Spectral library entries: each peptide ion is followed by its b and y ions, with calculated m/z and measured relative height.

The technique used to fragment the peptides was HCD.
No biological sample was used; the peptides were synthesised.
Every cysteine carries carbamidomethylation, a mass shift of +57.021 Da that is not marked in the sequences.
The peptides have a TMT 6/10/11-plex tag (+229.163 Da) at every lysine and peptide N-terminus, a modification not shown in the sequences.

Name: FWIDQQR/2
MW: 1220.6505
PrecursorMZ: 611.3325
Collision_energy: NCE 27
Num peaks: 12
175.119 18 y1
303.178 2 y2
377.239 22 b1
431.236 100 y3
546.263 5 y4
563.318 13 b2
659.347 8 y5
676.402 17 b3
791.429 72 b4
845.426 18 y6
919.488 8 b5
1047.546 8 b6

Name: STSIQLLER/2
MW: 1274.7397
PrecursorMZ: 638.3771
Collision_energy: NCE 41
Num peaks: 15
175.119 100 y1
304.162 10 y2
317.202 18 b1
417.246 10 y3
418.250 15 b2
505.282 76 b3
530.330 10 y4
618.366 62 b4
658.388 8 y5
746.425 94 b5
771.472 6 y6
858.504 11 y7
859.509 30 b6
959.552 10 y8
972.593 4 b7

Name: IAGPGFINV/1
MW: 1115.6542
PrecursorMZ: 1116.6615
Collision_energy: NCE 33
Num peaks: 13
232.129 6 y2
343.254 90 b1
345.213 5 y3
414.291 88 b2
471.313 71 b3
568.366 4 b4
625.387 42 b5
646.356 25 y6
703.377 15 y7
772.456 100 b6
774.414 13 y8
885.540 50 b7
999.582 34 b8

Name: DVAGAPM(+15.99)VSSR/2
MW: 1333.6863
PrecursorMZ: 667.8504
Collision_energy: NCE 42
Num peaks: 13
175.119 49 y1
262.151 12 y2
345.197 92 b1
349.183 14 y3
444.266 32 b2
448.251 17 y4
515.303 25 b3
572.324 55 b4
643.361 100 b5
692.340 1 y6
740.414 6 b6
887.449 2 b7
990.504 1 y10

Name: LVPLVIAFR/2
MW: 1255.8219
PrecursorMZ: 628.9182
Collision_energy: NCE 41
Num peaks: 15
175.119 45 y1
322.187 7 y2
343.254 100 b1
393.224 9 y3
442.323 71 b2
506.309 7 y4
539.375 4 b3
605.377 7 y5
652.460 50 b4
718.461 4 y6
751.528 48 b5
815.514 81 y7
864.612 11 b6
914.582 29 y8
935.649 6 b7

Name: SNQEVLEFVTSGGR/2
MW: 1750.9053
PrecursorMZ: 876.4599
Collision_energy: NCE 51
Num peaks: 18
175.119 41 y1
232.140 6 y2
289.162 11 y3
317.202 36 b1
376.194 14 y4
431.245 39 b2
477.242 8 y5
559.304 52 b3
576.310 4 y6
661.341 6 y12++
688.346 100 b4
723.378 6 y7
787.415 36 b5
852.421 2 y8
900.499 9 b6
965.505 1 y9
1029.541 5 b7
1064.573 1 y10

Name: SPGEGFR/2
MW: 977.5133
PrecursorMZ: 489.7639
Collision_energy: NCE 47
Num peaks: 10
175.119 100 y1
317.202 68 b1
322.187 5 y2
379.209 48 y3
471.276 40 b3
508.251 3 y4
565.273 12 y5
600.319 28 b4
657.341 29 b5
662.326 31 y6

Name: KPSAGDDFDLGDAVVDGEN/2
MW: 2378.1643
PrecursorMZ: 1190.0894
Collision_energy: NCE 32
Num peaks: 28
133.061 5 y1
262.103 2 y2
319.125 3 y3
434.152 6 y4
533.220 14 y5
587.428 50 b1
632.289 3 y6
696.364 54 b9++
703.326 2 y7
752.906 22 b10++
771.513 2 b3
781.417 10 b11++
838.930 98 b12++
842.550 4 b4
874.449 100 b13++
875.374 1 y9
899.571 1 b5
923.983 57 b14++
973.517 17 b15++
988.458 2 y10
1014.598 8 b6
1031.031 30 b16++
1059.541 4 b17++
1124.063 8 b18++
1129.625 8 b7
1276.694 2 b8
1391.721 6 b9
1504.805 2 b10